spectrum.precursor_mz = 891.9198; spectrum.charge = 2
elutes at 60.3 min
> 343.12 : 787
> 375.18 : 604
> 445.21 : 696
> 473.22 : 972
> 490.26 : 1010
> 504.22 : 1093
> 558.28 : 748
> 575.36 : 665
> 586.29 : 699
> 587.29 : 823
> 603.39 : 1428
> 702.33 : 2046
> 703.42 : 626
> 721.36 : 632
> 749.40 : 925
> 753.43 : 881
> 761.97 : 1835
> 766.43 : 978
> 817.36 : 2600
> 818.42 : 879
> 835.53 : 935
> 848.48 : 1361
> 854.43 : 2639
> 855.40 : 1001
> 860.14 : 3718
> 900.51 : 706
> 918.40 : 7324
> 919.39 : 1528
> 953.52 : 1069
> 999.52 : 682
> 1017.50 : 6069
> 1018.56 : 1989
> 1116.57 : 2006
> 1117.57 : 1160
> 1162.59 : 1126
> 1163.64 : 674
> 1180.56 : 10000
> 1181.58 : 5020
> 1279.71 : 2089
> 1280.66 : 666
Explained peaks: {"y(5)": 587.29, "y(6) +D": 702.33, "y(7) +D": 817.36, "y(8) +T": 918.40, "y(9) +V": 1017.50, "y(10) +Y": 1180.56, "y(11) +V": 1279.71, "y(13)(2+) +NE": 761.97, "y(14)(2+) +F": 835.53, "b(3) +IFN": 375.18, "b(4) +E": 504.22, "b(5) +V": 603.39, "b(6) +Y": 766.43, "y(8)-H2O": 900.51, "y(9)-H2O": 999.52, "y(10)-H2O": 1162.59, "b(5)-NH3": 586.29, "b(6)-NH3": 749.40, "b(7)-NH3": 848.48, "a(5)": 575.36, "y(6) isotope": 703.42, "y(7) isotope": 818.42, "y(8) isotope": 919.39, "y(9) isotope": 1018.56, "y(10)-H2O isotope": 1163.64, "y(10) isotope": 1181.58, "y(11) isotope": 1280.66}
Proposed sequence: IFNEVYVTDDM(+15.99)VGHK
ID confidence: 99%
Formula: C79H119N19O26S
Species: Mesomycoplasma hyopneumoniae
Stretches of unproven order: M11-K15

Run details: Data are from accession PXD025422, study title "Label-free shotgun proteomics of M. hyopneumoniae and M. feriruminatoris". Organisms in this study: Mesomycoplasma hyopneumoniae 232 and Mycoplasma feriruminatoris. Sample details: strain: 232; material: cells; medium: Hayflick medium without glucose with 0.5% sodium pyruvate; time: 48 h growth. The peptides result from digestion with trypsin. Spectra were acquired by CID fragmentation; the instrument was LTQ Orbitrap Velos. Expect fragment mass errors of up to 0.5 m/z.